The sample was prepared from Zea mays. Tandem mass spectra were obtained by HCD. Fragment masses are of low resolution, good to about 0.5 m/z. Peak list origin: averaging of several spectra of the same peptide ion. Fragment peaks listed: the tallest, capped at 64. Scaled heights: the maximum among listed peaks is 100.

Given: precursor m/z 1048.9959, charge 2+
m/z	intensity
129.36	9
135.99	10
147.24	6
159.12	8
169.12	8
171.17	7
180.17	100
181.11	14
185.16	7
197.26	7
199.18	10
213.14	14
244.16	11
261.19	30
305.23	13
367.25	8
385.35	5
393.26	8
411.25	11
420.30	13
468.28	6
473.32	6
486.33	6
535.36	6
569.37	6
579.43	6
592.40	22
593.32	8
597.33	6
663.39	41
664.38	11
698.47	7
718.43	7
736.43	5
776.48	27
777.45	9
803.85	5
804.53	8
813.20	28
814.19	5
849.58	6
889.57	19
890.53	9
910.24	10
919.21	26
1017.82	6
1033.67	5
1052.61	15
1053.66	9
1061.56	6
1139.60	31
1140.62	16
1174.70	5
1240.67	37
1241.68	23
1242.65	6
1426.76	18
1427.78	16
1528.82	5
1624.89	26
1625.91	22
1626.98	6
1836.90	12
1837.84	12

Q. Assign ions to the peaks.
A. 147.24: y1, 305.23: y3, 420.30: y4, 535.36: y5, 592.40: y6, 663.39: y7, 776.48: y8, 889.57: y9, 1052.61: y10, 1139.60: y11, 1240.67: y12, 1426.76: y13, 1624.89: y15, 813.20: y15 2+, 1836.90: y17, 919.21: y17 2+, 261.19: b2, 473.32: b4, 910.24: y17-H2O 2+, 244.16: b2-NH3, 135.99: Imm-Y, 159.12: Imm-W, 593.32: y6 13C, 664.38: y7 13C, 777.45: y8 13C, 890.53: y9 13C, 1053.66: y10 13C, 1140.62: y11 13C, 1241.68: y12 13C, 1427.78: y13 13C, 1625.91: y15 13C, 1837.84: y17 13C

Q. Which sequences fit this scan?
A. LM(ox)PDPTWTSYLIAGDDGTK
Estimated confidence: confident

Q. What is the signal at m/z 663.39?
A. The peak at m/z 663.39 belongs to y7, i.e. the last 7 residues (AGDDGTK), charge 1+.

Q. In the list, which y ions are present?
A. y1, y3, y4, y5, y6, y7, y8, y9, y10, y11, y12, y13, y15 and y17.